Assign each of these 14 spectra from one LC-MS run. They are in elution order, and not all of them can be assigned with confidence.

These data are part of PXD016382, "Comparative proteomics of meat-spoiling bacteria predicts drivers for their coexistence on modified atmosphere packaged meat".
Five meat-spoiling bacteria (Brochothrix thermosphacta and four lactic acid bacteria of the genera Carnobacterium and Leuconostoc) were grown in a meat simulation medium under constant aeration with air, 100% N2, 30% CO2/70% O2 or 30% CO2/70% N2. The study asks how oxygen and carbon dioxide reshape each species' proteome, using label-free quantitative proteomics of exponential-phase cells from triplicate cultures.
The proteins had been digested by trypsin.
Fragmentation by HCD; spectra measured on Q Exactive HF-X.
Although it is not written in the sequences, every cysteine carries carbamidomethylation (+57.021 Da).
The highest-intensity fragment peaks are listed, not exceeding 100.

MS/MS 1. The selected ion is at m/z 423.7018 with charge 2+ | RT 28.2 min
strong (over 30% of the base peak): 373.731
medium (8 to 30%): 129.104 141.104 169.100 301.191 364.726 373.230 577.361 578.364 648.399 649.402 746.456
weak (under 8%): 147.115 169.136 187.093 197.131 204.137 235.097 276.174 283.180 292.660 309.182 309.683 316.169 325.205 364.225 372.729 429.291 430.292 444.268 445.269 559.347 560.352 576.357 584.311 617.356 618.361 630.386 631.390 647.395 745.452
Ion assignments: no assignments
Sequences that fit: unidentified
Neutral mass: 845.389 Da

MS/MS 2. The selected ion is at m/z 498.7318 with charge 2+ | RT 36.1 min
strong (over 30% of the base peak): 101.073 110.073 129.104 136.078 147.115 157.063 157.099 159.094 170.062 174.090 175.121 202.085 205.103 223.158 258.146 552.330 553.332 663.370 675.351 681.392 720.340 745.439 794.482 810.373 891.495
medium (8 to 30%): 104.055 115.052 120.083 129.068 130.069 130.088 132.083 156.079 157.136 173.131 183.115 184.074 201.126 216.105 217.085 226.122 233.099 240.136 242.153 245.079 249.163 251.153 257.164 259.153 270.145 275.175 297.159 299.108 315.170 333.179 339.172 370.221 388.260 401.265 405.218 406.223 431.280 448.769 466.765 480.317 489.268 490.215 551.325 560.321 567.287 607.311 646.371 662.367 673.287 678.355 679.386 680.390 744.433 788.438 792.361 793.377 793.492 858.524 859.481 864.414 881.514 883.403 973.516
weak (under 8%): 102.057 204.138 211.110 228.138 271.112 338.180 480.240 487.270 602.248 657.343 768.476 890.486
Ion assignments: 147.115 -> y1; 333.179 -> y3; 480.240 -> y4; 567.287 -> y5; 810.373 -> y7; 129.104 -> y1-H2O; 130.088 -> y1-NH3; 258.146 -> y2-H2O; 315.170 -> y3-H2O; 792.361 -> y7-H2O; 490.215 -> precursor-NH3++; 102.057 -> immonium E; 120.083 -> immonium F; 159.094 -> immonium W
Sequences that fit:
1. WENSFGEK, fairly high, 85%
2. something else, very low, 15%
Calculated mass: 995.4349 Da
Precursor error: +14.2 ppm
Matched intensity: 19%
Protein's organism: Carnobacterium maltaromaticum
Neutral mass: 995.449 Da
Residues the ladder does not order: E2-N3, G6-E7
Likely interfering peptide: TMDENKDALNALDEQKR (4+, m/z 498.50): 175.121 -> y1; 233.099 -> b2; 431.280 -> y3; 560.321 -> y4; 675.351 -> y5; 788.438 -> y6; 973.516 -> y8

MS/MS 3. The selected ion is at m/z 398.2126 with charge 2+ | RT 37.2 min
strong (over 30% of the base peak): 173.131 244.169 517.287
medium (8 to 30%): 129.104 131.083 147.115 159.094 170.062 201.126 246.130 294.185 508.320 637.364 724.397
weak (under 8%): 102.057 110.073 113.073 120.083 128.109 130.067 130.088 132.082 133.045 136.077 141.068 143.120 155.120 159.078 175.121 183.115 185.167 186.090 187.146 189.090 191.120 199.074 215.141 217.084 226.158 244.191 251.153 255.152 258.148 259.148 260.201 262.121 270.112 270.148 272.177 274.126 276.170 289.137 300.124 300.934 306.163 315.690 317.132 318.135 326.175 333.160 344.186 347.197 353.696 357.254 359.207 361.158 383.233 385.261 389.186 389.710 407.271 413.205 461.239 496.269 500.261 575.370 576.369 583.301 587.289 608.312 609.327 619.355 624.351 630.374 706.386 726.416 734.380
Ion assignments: no assignments
Sequences that fit: not identified
Neutral mass: 794.411 Da

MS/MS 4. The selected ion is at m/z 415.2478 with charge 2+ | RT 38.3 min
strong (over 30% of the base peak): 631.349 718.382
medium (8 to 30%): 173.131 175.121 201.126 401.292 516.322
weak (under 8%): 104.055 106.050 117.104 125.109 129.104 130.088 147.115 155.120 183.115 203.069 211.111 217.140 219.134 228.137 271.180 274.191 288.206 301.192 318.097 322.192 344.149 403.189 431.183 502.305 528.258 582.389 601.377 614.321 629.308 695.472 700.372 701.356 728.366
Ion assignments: no assignments
Sequences that fit: no peptide assigned
Neutral mass: 828.481 Da

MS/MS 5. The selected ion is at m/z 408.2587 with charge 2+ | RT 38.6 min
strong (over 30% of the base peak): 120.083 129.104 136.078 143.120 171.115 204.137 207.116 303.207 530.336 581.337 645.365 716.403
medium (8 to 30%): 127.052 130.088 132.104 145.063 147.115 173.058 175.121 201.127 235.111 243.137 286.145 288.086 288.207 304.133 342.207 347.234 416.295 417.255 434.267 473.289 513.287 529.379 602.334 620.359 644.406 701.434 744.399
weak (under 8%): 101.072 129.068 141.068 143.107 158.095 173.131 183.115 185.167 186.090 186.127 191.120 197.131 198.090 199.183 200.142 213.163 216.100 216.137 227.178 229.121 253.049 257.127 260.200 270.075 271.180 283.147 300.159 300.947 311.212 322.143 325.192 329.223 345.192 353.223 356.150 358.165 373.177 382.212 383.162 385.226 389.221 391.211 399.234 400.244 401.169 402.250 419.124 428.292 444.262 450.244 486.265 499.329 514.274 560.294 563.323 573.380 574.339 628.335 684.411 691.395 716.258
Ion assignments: 132.104 -> y1; 216.137 -> b2; 329.223 -> b3; 428.292 -> b4; 499.329 -> b5; 684.411 -> b7; 243.137 -> y2-NH3; 300.159 -> y3-NH3; 311.212 -> b3-H2O; 101.072 -> immonium Q
Sequences that fit:
1. SKLVAGQL, very low, 35%
2. something else, medium, 65%
Neutral mass: 814.503 Da
Likely interfering peptide: RTSVSAFANIR (3+, m/z 407.90): 175.121 -> y1; 288.207 -> y2; 345.192 -> b3; 402.250 -> y3; 444.262 -> b4; 473.289 -> y4; 602.334 -> b6; 620.359 -> y5; 691.395 -> y6

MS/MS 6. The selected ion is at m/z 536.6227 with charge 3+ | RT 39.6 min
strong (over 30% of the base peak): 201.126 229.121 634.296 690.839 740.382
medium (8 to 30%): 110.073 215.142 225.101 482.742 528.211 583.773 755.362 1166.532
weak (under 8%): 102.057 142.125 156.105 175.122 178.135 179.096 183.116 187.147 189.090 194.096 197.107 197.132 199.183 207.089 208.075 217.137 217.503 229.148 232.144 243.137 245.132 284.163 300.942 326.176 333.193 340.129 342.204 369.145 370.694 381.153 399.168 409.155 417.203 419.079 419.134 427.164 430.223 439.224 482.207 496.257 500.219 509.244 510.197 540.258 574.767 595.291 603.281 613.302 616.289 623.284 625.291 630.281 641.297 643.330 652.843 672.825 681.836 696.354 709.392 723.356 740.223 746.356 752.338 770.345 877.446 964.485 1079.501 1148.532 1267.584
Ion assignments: no assignments
Sequences that fit: unidentified
Neutral mass: 1606.846 Da

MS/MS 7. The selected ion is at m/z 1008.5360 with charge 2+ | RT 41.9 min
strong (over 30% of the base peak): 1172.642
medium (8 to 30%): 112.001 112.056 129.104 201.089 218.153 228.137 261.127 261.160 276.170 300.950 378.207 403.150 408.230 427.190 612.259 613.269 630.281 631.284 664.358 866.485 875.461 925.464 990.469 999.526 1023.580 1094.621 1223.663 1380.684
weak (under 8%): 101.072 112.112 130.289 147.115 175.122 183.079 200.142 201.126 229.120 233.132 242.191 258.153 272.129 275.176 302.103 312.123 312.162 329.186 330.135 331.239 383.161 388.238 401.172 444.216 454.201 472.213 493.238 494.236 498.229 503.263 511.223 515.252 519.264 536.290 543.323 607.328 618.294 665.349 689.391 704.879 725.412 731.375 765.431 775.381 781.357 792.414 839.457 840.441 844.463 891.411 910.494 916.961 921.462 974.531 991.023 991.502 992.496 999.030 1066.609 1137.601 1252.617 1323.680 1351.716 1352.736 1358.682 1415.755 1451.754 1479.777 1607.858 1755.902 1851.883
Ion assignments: no assignments
Sequences that fit: no confident match
Neutral mass: 2015.057 Da

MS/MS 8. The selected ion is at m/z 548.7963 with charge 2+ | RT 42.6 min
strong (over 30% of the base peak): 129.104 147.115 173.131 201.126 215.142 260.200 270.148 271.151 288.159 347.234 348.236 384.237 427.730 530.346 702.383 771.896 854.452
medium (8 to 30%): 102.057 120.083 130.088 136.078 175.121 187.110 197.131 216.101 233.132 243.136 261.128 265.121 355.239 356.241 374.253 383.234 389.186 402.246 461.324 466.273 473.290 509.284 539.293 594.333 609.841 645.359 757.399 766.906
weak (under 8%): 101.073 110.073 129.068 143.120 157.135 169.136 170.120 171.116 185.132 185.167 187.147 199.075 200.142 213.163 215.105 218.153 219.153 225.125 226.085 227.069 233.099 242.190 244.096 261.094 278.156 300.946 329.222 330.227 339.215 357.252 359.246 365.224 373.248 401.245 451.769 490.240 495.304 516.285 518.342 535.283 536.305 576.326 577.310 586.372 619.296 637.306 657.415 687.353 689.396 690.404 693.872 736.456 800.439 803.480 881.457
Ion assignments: 147.115 -> y1; 218.153 -> y2; 365.224 -> y3; 466.273 -> y4; 594.333 -> y5; 757.399 -> y6; 854.452 -> y7; 427.730 -> y7++; 243.136 -> b2; 129.104 -> y1-H2O; 130.088 -> y1-NH3; 200.142 -> y2-H2O; 201.126 -> y2-NH3; 576.326 -> y5-H2O; 577.310 -> y5-NH3; 225.125 -> b2-H2O; 102.057 -> a1; 215.142 -> a2; 389.186 -> int PYQ; 490.240 -> int PYQT; 637.306 -> int PYQTF; 101.073 -> immonium Q; 120.083 -> immonium F; 136.078 -> immonium Y
Sequences that fit:
1. EIPYQTFAK, high, 99%
Calculated mass: 1095.5601 Da
Precursor error: +16.4 ppm
Matched intensity: 33%
Protein's organism: Carnobacterium maltaromaticum
Neutral mass: 1095.578 Da
Residues the ladder does not order: E1-I2

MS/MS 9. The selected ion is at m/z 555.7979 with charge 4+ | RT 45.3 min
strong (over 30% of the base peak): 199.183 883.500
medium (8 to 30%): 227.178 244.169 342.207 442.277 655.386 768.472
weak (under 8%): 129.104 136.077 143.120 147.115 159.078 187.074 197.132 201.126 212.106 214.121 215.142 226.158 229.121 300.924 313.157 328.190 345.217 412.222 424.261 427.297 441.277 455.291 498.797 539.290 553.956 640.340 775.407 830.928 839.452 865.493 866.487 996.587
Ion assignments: no assignments
Sequences that fit: not identified
Neutral mass: 2219.162 Da

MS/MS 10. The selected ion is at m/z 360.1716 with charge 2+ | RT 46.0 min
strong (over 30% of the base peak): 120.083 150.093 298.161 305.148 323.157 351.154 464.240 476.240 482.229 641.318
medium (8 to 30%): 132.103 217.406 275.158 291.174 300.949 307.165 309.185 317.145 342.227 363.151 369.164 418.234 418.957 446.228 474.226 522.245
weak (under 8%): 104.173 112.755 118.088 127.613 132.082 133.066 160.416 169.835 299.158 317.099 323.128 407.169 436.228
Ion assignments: no assignments
Sequences that fit: unidentified
Neutral mass: 718.329 Da

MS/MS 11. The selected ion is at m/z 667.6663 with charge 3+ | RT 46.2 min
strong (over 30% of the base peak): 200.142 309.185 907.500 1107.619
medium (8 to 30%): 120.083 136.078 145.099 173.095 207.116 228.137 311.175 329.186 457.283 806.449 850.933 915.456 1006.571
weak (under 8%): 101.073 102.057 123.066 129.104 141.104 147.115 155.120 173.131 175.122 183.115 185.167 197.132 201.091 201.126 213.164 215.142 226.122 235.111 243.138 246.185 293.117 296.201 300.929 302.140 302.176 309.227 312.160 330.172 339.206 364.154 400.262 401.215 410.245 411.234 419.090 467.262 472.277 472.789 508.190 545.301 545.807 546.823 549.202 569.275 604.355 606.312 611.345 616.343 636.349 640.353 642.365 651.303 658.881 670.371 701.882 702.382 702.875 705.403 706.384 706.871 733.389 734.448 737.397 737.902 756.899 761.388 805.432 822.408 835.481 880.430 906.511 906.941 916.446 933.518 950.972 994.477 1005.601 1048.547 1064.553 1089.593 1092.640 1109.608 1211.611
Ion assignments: no assignments
Sequences that fit: unassigned
Neutral mass: 1999.977 Da

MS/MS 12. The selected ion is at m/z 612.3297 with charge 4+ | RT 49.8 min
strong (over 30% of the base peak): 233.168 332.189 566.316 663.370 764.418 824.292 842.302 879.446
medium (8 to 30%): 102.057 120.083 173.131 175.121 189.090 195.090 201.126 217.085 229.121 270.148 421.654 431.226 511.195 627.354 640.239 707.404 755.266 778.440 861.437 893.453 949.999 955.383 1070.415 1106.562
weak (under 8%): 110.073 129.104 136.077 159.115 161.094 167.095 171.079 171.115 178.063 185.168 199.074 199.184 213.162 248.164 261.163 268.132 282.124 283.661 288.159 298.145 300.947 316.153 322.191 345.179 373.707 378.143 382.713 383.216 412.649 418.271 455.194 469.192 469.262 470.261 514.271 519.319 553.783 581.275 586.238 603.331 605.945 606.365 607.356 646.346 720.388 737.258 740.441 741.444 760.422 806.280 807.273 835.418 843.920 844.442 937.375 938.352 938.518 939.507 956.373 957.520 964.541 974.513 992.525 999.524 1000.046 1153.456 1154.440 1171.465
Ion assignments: 175.121 -> y1; 1106.562 -> y9; 553.783 -> y9++; 843.920 -> y14++; 893.453 -> y15++; 949.999 -> y16++; 999.524 -> y17++; 261.163 -> b2; 233.168 -> a2; 102.057 -> immonium E; 110.073 -> immonium H; 120.083 -> immonium F; 136.077 -> immonium Y
Sequences that fit:
1. FISTVLVNTEHVPEGYLDKER, medium, 70%
2. something else, very low, 30%
Neutral mass: 2445.290 Da
Likely interfering peptide: ANKAELIESVATSTGLTK (3+, m/z 611.68): 248.164 -> y2; 418.271 -> y4; 514.271 -> b5; 519.319 -> y5; 627.354 -> b6; 707.404 -> y7; 740.441 -> b7; 778.440 -> y8; 964.541 -> y10

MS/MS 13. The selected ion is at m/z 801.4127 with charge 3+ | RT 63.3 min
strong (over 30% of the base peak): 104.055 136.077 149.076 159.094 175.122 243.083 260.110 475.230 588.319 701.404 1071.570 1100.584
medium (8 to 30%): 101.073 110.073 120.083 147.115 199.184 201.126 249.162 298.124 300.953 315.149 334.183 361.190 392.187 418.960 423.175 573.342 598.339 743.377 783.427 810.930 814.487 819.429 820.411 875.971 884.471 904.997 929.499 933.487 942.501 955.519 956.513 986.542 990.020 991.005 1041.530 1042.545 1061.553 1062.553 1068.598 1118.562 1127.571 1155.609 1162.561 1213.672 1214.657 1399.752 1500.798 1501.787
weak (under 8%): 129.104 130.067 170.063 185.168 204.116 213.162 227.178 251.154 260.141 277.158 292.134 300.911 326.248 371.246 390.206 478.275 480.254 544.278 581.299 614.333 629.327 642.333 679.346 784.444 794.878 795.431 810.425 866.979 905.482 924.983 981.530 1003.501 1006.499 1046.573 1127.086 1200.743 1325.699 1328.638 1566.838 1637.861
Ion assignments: no assignments
Sequences that fit: no peptide assigned
Neutral mass: 2401.216 Da

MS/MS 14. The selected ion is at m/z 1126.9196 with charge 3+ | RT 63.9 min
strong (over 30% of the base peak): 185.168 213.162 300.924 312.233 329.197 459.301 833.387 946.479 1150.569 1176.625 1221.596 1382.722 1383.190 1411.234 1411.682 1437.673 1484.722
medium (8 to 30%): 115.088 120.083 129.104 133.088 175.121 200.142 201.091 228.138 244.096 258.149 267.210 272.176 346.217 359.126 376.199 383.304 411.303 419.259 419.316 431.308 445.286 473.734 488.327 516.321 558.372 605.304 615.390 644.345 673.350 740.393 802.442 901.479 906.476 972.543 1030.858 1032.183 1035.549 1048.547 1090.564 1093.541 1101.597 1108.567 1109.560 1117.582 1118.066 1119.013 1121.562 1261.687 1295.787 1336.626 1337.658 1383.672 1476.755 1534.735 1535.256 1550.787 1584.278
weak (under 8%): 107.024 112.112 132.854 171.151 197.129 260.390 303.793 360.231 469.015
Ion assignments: 175.121 -> y1; 272.176 -> y2; 329.197 -> y3; 673.350 -> y6; 833.387 -> y7; 946.479 -> y8; 473.734 -> y8++; 1093.541 -> y9; 1150.569 -> y10; 1221.596 -> y11; 1336.626 -> y12; 1437.673 -> y13; 1550.787 -> y14; 1484.722 -> y28++; 213.162 -> b2; 312.233 -> b3; 411.303 -> b4; 558.372 -> b5; 615.390 -> b6; 906.476 -> b18-NH3++; 185.168 -> a2; 383.304 -> a4; 228.138 -> int GGL; 244.096 -> int EGG; 258.149 -> int EK; 346.217 -> int VVF; 459.301 -> int LVVF; 120.083 -> immonium F
Sequences that fit:
1. VLVVFGPEGGLSEKEISSLTDAGFICCALGPR, high, 99%
Calculated mass: 3377.6999 Da
Precursor error: +11.0 ppm
Matched intensity: 51%
Protein's organism: Carnobacterium maltaromaticum
Neutral mass: 3377.737 Da
Residues the ladder does not order: V1-L2, P7-S18, C27-L29